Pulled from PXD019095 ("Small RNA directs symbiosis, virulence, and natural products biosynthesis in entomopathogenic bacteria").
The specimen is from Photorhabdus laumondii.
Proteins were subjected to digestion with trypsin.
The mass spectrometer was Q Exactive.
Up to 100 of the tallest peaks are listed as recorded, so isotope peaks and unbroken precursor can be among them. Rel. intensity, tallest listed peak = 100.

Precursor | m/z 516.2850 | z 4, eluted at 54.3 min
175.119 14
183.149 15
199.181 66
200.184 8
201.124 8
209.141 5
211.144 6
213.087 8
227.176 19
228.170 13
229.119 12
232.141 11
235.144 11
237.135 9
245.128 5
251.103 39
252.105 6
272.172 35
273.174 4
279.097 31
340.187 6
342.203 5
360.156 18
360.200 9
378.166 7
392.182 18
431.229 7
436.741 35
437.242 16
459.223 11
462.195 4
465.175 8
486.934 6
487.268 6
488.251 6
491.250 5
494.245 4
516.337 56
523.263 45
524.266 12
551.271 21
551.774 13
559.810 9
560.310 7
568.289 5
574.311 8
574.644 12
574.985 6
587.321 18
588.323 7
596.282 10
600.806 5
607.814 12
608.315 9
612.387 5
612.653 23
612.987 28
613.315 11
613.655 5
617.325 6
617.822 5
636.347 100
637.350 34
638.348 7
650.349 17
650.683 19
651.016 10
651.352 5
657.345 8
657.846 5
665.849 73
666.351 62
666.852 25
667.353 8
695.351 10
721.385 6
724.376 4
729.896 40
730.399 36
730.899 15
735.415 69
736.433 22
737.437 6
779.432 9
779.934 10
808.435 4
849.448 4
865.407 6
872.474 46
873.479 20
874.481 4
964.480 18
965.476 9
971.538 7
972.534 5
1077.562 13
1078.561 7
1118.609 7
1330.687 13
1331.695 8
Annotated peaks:
m/z 175.119: y1
m/z 232.141: y2
m/z 360.200: y3
m/z 523.263: y4
m/z 636.347: y5
m/z 735.415: y6
m/z 872.474: y7
m/z 436.741: y7++
m/z 971.538: y8
m/z 1118.609: y9
m/z 559.810: y9++
m/z 617.325: y10++
m/z 1330.687: y11
m/z 665.849: y11++
m/z 729.896: y12++
m/z 486.934: y12+++
m/z 779.432: y13++
m/z 574.311: y14+++
m/z 612.653: y15+++
m/z 650.349: y16+++
m/z 227.176: b2
m/z 342.203: b3
m/z 721.385: y12-NH3++
m/z 199.181: a2
m/z 201.124: internal LD-CO
m/z 209.141: internal VH-CO
m/z 213.087: internal PD
m/z 228.170: internal VK
m/z 229.119: internal LD
m/z 237.135: internal VH
m/z 251.103: internal DY-CO
m/z 279.097: internal DY
m/z 360.156: internal PDF
m/z 378.166: internal DYV
m/z 392.182: internal LDY
m/z 459.223: internal PDFV
m/z 488.251: internal KPDF
m/z 491.250: internal LDYV
m/z 596.282: internal PDFVH
m/z 695.351: internal PDFVHV
m/z 200.184: a2 13C
m/z 252.105: internal DY-CO 13C
m/z 437.242: y7++ 13C
m/z 487.268: y12+++ 13C
m/z 524.266: y4 13C
m/z 560.310: y9++ 13C
m/z 574.644: y14+++ 13C
m/z 574.985: y14+++ 13C2
m/z 612.987: y15+++ 13C
m/z 613.315: y15+++ 13C2
m/z 613.655: y15+++ 13C3
m/z 617.822: y10++ 13C
m/z 637.350: y5 13C
m/z 638.348: y5 13C2
m/z 650.683: y16+++ 13C
m/z 651.016: y16+++ 13C2
m/z 651.352: y16+++ 13C3
m/z 666.351: y11++ 13C
m/z 666.852: y11++ 13C2
m/z 667.353: y11++ 13C3
m/z 730.399: y12++ 13C
m/z 730.899: y12++ 13C2
m/z 779.934: y13++ 13C
m/z 873.479: y7 13C
m/z 874.481: y7 13C2
m/z 972.534: y8 13C
m/z 1331.695: y11 13C
Top candidate: ILDYVKPDFVHVLYQGR 0.99
Chemical formula: C98H148N24O25; Calculated mass: 2061.1047 Da; Precursor error: +3.0 ppm; Matched intensity: 77%; Bond coverage: 16 of 16; Source protein: Fe-S cluster assembly ATPase SufC (sufC, A0A6L9JIT3)